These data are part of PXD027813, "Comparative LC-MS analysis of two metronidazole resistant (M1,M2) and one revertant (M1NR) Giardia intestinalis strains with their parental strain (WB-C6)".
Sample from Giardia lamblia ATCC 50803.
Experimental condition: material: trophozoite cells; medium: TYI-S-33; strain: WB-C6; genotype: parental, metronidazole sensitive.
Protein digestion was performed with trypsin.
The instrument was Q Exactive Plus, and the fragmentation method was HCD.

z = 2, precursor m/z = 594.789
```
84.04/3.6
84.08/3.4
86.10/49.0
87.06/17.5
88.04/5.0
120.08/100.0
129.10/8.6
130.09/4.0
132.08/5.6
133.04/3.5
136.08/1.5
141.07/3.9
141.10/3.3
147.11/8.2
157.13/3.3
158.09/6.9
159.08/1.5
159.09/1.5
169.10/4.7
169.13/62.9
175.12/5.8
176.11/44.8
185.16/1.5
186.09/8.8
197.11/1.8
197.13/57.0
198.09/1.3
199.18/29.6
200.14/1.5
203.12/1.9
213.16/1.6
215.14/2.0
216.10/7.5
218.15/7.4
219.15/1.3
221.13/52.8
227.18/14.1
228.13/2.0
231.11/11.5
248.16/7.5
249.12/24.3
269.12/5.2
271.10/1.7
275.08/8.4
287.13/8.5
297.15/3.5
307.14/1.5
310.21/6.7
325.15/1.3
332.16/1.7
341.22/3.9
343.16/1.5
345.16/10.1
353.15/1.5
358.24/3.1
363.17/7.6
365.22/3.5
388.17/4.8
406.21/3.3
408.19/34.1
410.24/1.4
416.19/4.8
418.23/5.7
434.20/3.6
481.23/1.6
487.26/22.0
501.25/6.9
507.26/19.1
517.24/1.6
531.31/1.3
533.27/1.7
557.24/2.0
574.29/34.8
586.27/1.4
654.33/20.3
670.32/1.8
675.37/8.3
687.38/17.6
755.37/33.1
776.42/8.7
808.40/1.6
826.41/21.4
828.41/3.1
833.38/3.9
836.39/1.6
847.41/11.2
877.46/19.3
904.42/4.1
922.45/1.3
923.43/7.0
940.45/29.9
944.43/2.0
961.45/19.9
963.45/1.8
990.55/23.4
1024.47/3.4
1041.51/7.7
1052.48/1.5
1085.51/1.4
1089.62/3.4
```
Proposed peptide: FTNATFVC[+57.0215]TK (prob. 0.99)
PTMs: carbamidomethylation on C8
Formula: C53H81N13O16S
Cleavages seen: 9 of 9
Source protein: A-type flavoprotein (GL50803_0010358, E2RTY8)
Residues: 101-110
Organism: Giardia intestinalis
Ions assigned: imm. K-NH3 (84.08); imm. N (87.06); imm. F (120.08); y1-H2O (129.10); y1-NH3 (130.09); imm. C(cam) (133.04); y1 (147.11); a2 (221.13); b2-H2O (231.11); y2 (248.16); b2 (249.12); internal TNA-H2O (269.12); internal TNA (287.13); b3-H2O (345.16); b3 (363.17); a4 (406.21); y3 (408.19); b4-H2O (416.19); b4 (434.20); y4 (507.26); b5-H2O (517.24); precursor-NH3²⁺ (586.27); y5 (654.33); y6 (755.37); y7-H2O (808.40); y7 (826.41); y8-H2O (922.45); y8-NH3 (923.43); y8 (940.45); y9 (1041.51)
Likely co-fragmented peptide: ADPAYISYC[+57.0215]K (2+, m/z 594.27): y2 (307.14); y4 (557.24); y5 (670.32); y6 (833.38); y7 (904.42)